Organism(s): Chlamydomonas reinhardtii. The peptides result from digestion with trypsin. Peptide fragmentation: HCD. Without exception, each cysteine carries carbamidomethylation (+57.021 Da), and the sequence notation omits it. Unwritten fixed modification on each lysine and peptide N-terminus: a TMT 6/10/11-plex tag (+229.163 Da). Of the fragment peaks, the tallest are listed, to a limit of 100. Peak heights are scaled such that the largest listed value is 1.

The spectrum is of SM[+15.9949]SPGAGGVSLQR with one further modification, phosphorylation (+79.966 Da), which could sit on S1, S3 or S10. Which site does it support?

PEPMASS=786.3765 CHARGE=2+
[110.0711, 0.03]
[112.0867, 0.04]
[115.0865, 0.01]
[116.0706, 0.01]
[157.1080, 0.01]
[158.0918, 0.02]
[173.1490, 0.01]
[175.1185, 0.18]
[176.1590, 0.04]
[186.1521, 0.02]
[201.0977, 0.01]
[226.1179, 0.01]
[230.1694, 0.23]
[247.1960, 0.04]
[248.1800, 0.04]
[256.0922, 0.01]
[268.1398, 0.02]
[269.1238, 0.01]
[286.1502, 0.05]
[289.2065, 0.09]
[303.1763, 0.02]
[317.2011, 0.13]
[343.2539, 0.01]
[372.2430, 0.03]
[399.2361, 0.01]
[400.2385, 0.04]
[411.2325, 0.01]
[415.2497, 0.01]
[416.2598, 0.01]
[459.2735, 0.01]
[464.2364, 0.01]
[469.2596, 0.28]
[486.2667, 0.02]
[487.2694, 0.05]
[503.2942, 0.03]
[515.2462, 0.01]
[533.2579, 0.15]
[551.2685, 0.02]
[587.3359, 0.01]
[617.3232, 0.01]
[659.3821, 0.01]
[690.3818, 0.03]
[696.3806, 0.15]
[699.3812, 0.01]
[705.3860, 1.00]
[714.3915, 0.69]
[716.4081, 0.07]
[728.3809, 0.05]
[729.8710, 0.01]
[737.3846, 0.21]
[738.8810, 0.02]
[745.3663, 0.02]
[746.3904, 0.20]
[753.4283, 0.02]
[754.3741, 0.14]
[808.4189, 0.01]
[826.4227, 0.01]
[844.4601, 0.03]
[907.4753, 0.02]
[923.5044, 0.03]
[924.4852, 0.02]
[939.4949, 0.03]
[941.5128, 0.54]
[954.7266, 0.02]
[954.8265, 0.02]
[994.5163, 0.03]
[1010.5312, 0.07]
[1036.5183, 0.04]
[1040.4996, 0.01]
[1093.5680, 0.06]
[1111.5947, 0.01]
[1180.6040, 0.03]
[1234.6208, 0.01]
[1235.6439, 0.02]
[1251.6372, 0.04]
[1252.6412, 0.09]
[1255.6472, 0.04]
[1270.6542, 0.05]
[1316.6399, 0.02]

The signal assigned to b1+ at 317.2011 and b2+ at 464.2364 is compatible with S3 and not with S1. ion(s): y7+ at 716.4081, y9+ at 844.4601 and y10+ at 941.5128 | fits: S3 | does not fit: S10. The modification lies on S3, hence SM[+15.9949]S[+79.9663]PGAGGVSLQR.

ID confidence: confident
Ion assignments: 175.12 [y1+] | 303.18 [y2+] | 416.26 [y3+] | 503.29 [y4+] | 659.38 [y6+] | 716.41 [y7+] | 844.46 [y9+] | 941.51 [y10+] | 317.20 [b1+] | 464.24 [b2+] | 157.11 [y1-H2O+] | 158.09 [y1-NH3+] | 286.15 [y2-NH3+] | 399.24 [y3-NH3+] | 486.27 [y4-NH3+] | 699.38 [y7-NH3+] | 923.50 [y10-H2O+] | 924.49 [y10-NH3+] | 1010.53 [y11-H3PO4+] | 400.24 [b2-CH4SO+] | 533.26 [b3-H3PO4+] | 289.21 [a1+] | 737.38 [precursor-H3PO4++] | 754.37 [precursor-CH4SO++] | 226.12 [internal-PGA] | 112.09 [imm. R-NH3] | 230.17 [tag ion]